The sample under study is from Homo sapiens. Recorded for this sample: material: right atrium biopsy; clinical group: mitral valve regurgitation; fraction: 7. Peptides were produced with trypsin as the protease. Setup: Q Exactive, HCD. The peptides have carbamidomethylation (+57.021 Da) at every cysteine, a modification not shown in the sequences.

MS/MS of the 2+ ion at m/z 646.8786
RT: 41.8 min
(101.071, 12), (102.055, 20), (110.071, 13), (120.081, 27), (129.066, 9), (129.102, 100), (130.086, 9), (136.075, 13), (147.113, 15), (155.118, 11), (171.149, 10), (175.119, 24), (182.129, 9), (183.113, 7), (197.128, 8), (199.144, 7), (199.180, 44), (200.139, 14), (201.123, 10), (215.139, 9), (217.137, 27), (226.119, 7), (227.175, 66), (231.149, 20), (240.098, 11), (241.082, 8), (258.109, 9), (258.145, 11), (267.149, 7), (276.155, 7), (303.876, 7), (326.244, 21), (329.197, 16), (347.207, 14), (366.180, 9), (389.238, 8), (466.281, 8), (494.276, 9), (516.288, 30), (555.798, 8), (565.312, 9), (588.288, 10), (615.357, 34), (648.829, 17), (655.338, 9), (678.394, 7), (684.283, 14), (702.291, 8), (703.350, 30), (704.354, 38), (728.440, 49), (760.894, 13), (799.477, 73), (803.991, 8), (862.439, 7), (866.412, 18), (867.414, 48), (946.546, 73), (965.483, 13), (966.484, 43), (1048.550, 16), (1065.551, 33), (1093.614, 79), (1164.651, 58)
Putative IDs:
1) KAFFALVANGVR: 99%
Formula: C61H97N17O14 | Precursor error: +2.0 ppm | Explained intensity: 40% | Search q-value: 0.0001 | Order taken from the database: A8-V11
What each peak is:
120.08  imm(F)
175.12  y1
182.13  b2-H2O
183.11  b2-NH3
200.14  b2
329.20  b3-H2O
347.21  b3
366.18  int(AFF)
389.24  b7 2+
466.28  a4
494.28  b4
516.29  y5
565.31  b5
615.36  y6
678.39  b6
728.44  y7
799.48  y8
946.55  y9
1093.61  y10
1164.65  y11